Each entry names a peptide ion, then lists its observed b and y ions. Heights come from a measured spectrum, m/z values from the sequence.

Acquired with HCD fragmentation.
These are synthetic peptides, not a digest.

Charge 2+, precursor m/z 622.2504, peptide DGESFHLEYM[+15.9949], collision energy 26
166.053: 100 (y_1)
173.056: 15 (b_2)
302.098: 20 (b_3)
329.117: 88 (y_2)
389.130: 4 (b_4)
471.705: 2 (y_7(2+))
536.226: 3 (y_8(2+))
539.727: 3 (b_9(2+))
564.737: 3 (y_9(2+))
571.243: 5 (y_4)
673.258: 10 (b_6)
708.302: 8 (y_5)
786.342: 12 (b_7)
855.371: 10 (y_6)
915.384: 65 (b_8)
942.403: 30 (y_7)
1071.445: 5 (y_8)
1078.448: 40 (b_9)

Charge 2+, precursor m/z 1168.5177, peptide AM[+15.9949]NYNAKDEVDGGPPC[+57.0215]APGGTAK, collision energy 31
147.113: 2 (y_1)
219.080: 7 (b_2)
319.198: 6 (y_3)
333.123: 9 (b_3)
376.219: 5 (y_4)
433.241: 5 (y_5)
496.186: 6 (b_4)
530.293: 100 (y_6)
601.330: 19 (y_7)
681.266: 11 (b_6)
691.288: 4 (b_13(2+))
761.361: 4 (y_8)
828.388: 5 (y_17(2+))
858.414: 17 (y_9)
920.928: 4 (y_19(2+))
955.467: 51 (y_10)
1002.460: 5 (y_20(2+))
1012.488: 13 (y_11)
1059.481: 8 (y_21(2+))
1069.510: 40 (y_12)
1152.499: 7 (b_10)
1184.536: 20 (y_13)
1267.526: 8 (b_11)
1283.605: 10 (y_14)
1412.647: 8 (y_15)
1527.674: 17 (y_16)
1655.769: 11 (y_17)
1726.807: 6 (y_18)

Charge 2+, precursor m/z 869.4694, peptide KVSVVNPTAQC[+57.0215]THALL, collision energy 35
132.102: 2 (y_1)
228.171: 49 (b_2)
245.186: 5 (y_2)
315.203: 32 (b_3)
413.245: 5 (b_8(2+))
414.271: 68 (b_4)
453.282: 59 (y_4)
512.793: 5 (b_10(2+))
513.340: 78 (b_5)
554.330: 20 (y_5)
556.282: 10 (y_10(2+))
627.382: 54 (b_6)
711.862: 63 (b_13(2+))
712.372: 32 (y_13(2+))
714.360: 29 (y_6)
724.435: 5 (b_7)
747.380: 49 (b_14(2+))
803.922: 15 (b_15(2+))
842.419: 17 (y_7)
896.520: 15 (b_9)
913.456: 24 (y_8)
1014.504: 12 (y_9)
1024.579: 12 (b_10)
1111.556: 100 (y_10)
1184.609: 10 (b_11)
1225.599: 37 (y_11)
1285.657: 24 (b_12)
1324.668: 17 (y_12)
1510.768: 5 (y_14)

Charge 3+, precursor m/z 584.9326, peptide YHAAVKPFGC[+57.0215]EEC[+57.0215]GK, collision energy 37
147.113: 11 (y_1)
204.134: 15 (y_2)
301.130: 88 (b_2)
364.165: 28 (y_3)
372.167: 29 (b_3)
443.204: 12 (b_4)
493.208: 12 (y_4)
566.274: 2 (b_10(2+))
606.263: 17 (y_10(2+))
622.250: 8 (y_5)
691.316: 4 (y_12(2+))
726.834: 15 (y_13(2+))
782.281: 9 (y_6)
839.302: 47 (y_7)
986.371: 33 (y_8)
1083.423: 100 (y_9)
1211.518: 7 (y_10)

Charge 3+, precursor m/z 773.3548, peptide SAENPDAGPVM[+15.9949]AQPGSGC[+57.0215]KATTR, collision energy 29
159.076: 20 (b_2)
175.119: 2 (y_1)
276.167: 1 (y_2)
288.119: 19 (b_3)
377.214: 2 (y_3)
397.203: 1 (y_7(2+))
402.162: 15 (b_4)
448.251: 3 (y_4)
499.215: 1 (b_5)
517.756: 25 (y_10(2+))
614.242: 1 (b_6)
617.304: 3 (y_12(2+))
685.279: 6 (b_7)
690.822: 8 (y_13(2+))
740.356: 2 (y_14(2+))
742.300: 2 (b_8)
788.882: 23 (y_15(2+))
793.398: 3 (y_7)
817.393: 47 (y_16(2+))
852.911: 23 (y_17(2+))
880.431: 2 (y_8)
910.425: 11 (y_18(2+))
937.452: 3 (y_9)
938.421: 1 (b_10)
958.951: 100 (y_19(2+))
1015.973: 9 (y_20(2+))
1034.505: 50 (y_10)
1080.494: 4 (y_21(2+))
1162.563: 4 (y_11)
1233.600: 6 (y_12)
1284.552: 1 (b_13)
1380.636: 2 (y_13)

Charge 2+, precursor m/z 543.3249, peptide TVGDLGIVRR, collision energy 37
175.119: 42 (y_1)
201.123: 26 (b_2)
258.145: 3 (b_3)
300.701: 4 (y_5(2+))
331.220: 2 (y_2)
357.243: 100 (y_6(2+))
373.172: 7 (b_4)
414.756: 4 (y_7(2+))
430.288: 4 (y_3)
443.267: 14 (y_8(2+))
492.801: 13 (y_9(2+))
600.394: 11 (y_5)
713.478: 12 (y_6)
828.505: 4 (y_7)
885.526: 24 (y_8)
911.531: 6 (b_9)

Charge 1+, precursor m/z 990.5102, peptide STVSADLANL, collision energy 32
189.087: 23 (b_2)
246.145: 32 (y_2)
288.155: 38 (b_3)
317.182: 10 (y_3)
375.187: 38 (b_4)
446.225: 17 (b_5)
561.251: 100 (b_6)
674.336: 25 (b_7)
745.373: 13 (b_8)

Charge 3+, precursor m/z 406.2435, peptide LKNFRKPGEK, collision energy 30
147.113: 14 (y_1)
242.186: 4 (b_2)
430.230: 9 (y_4)
431.251: 8 (y_7(2+))
488.272: 100 (y_8(2+))
535.809: 7 (b_9(2+))
552.320: 81 (y_9(2+))
861.494: 4 (y_7)
975.537: 5 (y_8)

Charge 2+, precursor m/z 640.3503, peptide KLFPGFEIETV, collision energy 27
118.086: 27 (y_1)
219.134: 95 (y_2)
242.186: 7 (b_2)
348.177: 6 (y_3)
389.255: 51 (b_3)
410.224: 3 (b_7(2+))
461.261: 1 (y_4)
466.766: 2 (b_8(2+))
486.307: 3 (b_4)
531.287: 4 (b_9(2+))
543.329: 4 (b_5)
581.811: 12 (b_10(2+))
590.303: 2 (y_5)
690.397: 14 (b_6)
819.440: 53 (b_7)
891.446: 38 (y_8)
932.524: 55 (b_8)
1038.514: 4 (y_9)
1061.567: 100 (b_9)
1162.614: 24 (b_10)

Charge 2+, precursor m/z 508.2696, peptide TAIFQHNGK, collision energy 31
147.113: 3 (y_1)
173.092: 77 (b_2)
204.134: 7 (y_2)
286.176: 21 (b_3)
318.177: 20 (y_3)
365.685: 22 (y_6(2+))
422.227: 46 (y_7(2+))
433.245: 2 (b_4)
455.236: 43 (y_4)
457.746: 17 (y_8(2+))
583.295: 25 (y_5)
698.362: 2 (b_6)
730.363: 100 (y_6)
812.405: 2 (b_7)
843.447: 45 (y_7)
914.484: 5 (y_8)

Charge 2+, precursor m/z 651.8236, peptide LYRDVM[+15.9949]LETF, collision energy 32
166.086: 86 (y_1)
267.134: 100 (y_2)
277.155: 2 (b_2)
324.179: 3 (b_5(2+))
396.177: 2 (y_3)
397.697: 42 (b_6(2+))
433.256: 8 (b_3)
454.239: 8 (b_7(2+))
518.760: 4 (b_8(2+))
548.283: 17 (b_4)
569.284: 10 (b_9(2+))
647.351: 32 (b_5)
794.387: 100 (b_6)
907.471: 51 (b_7)
1026.492: 3 (y_8)
1036.513: 81 (b_8)
1137.561: 12 (b_9)

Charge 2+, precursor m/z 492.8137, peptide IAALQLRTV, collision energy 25
118.086: 4 (y_1)
185.128: 79 (b_2)
219.134: 10 (y_2)
256.166: 53 (b_3)
308.692: 5 (y_5(2+))
365.235: 7 (y_6(2+))
369.250: 11 (b_4)
375.235: 16 (y_3)
383.750: 4 (b_7(2+))
400.753: 11 (y_7(2+))
434.274: 7 (b_8(2+))
436.272: 7 (y_8(2+))
488.319: 34 (y_4)
497.308: 7 (b_5)
610.392: 2 (b_6)
616.378: 64 (y_5)
729.462: 39 (y_6)
766.493: 8 (b_7)
800.499: 100 (y_7)
867.541: 3 (b_8)
871.536: 41 (y_8)

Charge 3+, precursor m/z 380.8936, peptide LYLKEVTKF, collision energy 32
166.086: 79 (y_1)
277.155: 62 (b_2)
294.181: 75 (y_2)
376.221: 46 (y_6(2+))
395.229: 58 (y_3)
424.250: 4 (b_7(2+))
432.763: 29 (y_7(2+))
494.297: 29 (y_4)
514.295: 21 (y_8(2+))
623.340: 79 (y_5)
751.435: 100 (y_6)
864.519: 21 (y_7)

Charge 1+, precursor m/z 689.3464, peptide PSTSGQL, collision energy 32
185.092: 47 (b_2)
260.160: 35 (y_2)
286.140: 57 (b_3)
317.182: 26 (y_3)
373.172: 62 (b_4)
404.214: 22 (y_4)
430.193: 19 (b_5)
505.262: 27 (y_5)
558.252: 100 (b_6)
592.294: 22 (y_6)